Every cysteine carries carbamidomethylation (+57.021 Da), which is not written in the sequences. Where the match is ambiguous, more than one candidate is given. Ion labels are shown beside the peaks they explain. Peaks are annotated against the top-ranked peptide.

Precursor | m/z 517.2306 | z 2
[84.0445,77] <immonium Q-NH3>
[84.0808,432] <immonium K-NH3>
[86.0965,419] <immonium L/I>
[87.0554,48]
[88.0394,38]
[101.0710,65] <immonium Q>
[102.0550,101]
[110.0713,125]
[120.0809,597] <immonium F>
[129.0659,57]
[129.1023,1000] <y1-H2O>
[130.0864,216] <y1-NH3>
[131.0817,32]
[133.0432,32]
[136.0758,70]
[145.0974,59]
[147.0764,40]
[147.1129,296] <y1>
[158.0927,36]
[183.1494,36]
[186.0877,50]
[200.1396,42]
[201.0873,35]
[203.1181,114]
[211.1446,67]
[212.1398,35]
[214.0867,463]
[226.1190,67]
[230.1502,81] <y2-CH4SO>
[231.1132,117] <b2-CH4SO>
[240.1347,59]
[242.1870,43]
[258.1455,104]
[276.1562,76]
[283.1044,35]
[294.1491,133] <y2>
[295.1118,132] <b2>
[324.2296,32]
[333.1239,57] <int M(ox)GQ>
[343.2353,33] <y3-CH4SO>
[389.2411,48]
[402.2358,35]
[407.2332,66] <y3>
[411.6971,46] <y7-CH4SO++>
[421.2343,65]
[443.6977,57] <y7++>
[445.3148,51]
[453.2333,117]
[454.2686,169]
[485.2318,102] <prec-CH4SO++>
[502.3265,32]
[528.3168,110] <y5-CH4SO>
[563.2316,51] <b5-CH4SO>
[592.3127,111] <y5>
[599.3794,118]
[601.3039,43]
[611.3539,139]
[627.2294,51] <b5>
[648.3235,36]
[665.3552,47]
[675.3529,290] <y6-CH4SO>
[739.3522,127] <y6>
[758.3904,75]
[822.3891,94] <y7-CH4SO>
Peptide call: FM(ox)M(ox)GQIM(ox)K
Conf.: 99%
Molecular formula: C43H72N10O13S3; Mass error: +2.3 ppm; Share of listed intensity explained: 62%; Cleavages seen: 6 of 7; Precursor neutral mass: 1032.447 Da; Order taken from the database: G4-Q5

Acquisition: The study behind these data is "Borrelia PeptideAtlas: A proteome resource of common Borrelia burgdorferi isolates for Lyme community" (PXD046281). The sample originates from Borreliella burgdorferi. Conditions of this sample: run type: fraction series; strain: B31-5A4; extract: total proteome, high pH reversed-phase fractionation; fraction: fraction 12.